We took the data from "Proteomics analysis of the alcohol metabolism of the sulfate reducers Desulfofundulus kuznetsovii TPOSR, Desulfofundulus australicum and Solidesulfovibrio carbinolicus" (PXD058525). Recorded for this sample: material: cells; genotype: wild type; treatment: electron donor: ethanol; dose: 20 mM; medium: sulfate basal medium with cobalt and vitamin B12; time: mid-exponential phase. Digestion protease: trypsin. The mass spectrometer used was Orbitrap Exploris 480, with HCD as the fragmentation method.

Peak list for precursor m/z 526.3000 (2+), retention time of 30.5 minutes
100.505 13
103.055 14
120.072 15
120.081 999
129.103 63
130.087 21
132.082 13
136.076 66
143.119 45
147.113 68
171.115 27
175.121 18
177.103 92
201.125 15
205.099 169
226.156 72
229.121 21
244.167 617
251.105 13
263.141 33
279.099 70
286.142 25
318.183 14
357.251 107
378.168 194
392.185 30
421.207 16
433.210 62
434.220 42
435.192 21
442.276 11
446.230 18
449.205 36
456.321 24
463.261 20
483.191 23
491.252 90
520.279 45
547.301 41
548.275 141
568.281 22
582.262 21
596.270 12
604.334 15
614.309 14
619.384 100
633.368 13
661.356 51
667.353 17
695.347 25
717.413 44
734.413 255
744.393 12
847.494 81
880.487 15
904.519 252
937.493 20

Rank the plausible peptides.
{"FGIDYVIPK": "99%"}

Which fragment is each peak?
120.081 is imm(F); 244.167 is y2; 734.413 is y6; 904.519 is y8; 378.168 is internal DYV; 205.099 is b2; 357.251 is y3; 619.384 is y5; 177.103 is a2; 491.252 is internal IDYV; 847.494 is y7; 226.156 is y2-H2O; 279.099 is internal DY; 147.113 is y1; 136.076 is imm(Y); 129.103 is y1-H2O; 433.210 is b4; 449.205 is internal GIDY; 263.141 is internal YV; 392.185 is internal IDY; 286.142 is internal GID; 695.347 is b6; 456.321 is y4; 568.281 is a5; 229.121 is internal ID; 130.087 is y1-NH3; 667.353 is a6; 201.125 is internal ID-CO; 318.183 is b3; 251.105 is internal DY-CO; 596.270 is b5
Probably mixed in: LGYGILGMAR (2+), giving 171.115 is b2; 175.121 is y1; 434.220 is y4; 547.301 is y5; 717.413 is y7; 937.493 is y9